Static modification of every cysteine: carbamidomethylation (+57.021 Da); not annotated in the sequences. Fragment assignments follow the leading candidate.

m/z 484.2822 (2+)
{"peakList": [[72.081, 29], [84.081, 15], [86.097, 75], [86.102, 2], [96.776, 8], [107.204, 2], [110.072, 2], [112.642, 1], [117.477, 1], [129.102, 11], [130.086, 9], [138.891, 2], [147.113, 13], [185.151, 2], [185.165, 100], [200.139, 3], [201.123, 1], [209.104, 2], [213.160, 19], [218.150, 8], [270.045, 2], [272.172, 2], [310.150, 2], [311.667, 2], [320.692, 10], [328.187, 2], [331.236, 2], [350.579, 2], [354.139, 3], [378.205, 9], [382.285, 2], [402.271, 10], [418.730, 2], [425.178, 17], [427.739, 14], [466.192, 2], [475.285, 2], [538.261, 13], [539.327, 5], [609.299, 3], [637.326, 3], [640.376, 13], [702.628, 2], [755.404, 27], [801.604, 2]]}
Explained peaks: a2 (185.165) | Imm-L/I (86.097) | Imm-V (72.081) | y7 (755.404) | b2 (213.160) | int(DTHA) (425.178) | Imm-K-NH3 (84.081) | y8(2+) (427.739) | y6 (640.376) | y1 (147.113) | y1-H2O (129.102) | y4 (402.271) | y6(2+) (320.692) | y7(2+) (378.205) | y1-NH3 (130.086) | y2 (218.150) | y5 (539.327) | int(DTH) (354.139) | b6 (637.326) | y2-H2O (200.139) | y8-H2O(2+) (418.730) | y3 (331.236) | Imm-H (110.072) | int(HA) (209.104) | b3 (328.187) | int(THA) (310.150) | y2-NH3 (201.123)
Best hit: LVDTHAIAK, 99%
Mods: none; Theoretical neutral mass: 966.5498 Da; Intensity explained: 89%; Backbone bonds with an ion: 8 of 8; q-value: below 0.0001; From protein: Glutamate synthase [NADPH] large chain (gltB, P09831); Position in protein: 685-693

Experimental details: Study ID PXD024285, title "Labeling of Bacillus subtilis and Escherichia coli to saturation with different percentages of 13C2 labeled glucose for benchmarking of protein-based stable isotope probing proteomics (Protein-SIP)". The study's record names Escherichia coli and Bacillus subtilis subsp. subtilis 6051-HGW. Sample details: strain: K12; material: cells; medium: M9 minimal medium with glucose; treatment: glucose-2-13C labeling; dose: 0% 13C2 glucose (natural abundance). enzyme=trypsin. Mass spectrometer Q Exactive Plus, fragmentation HCD.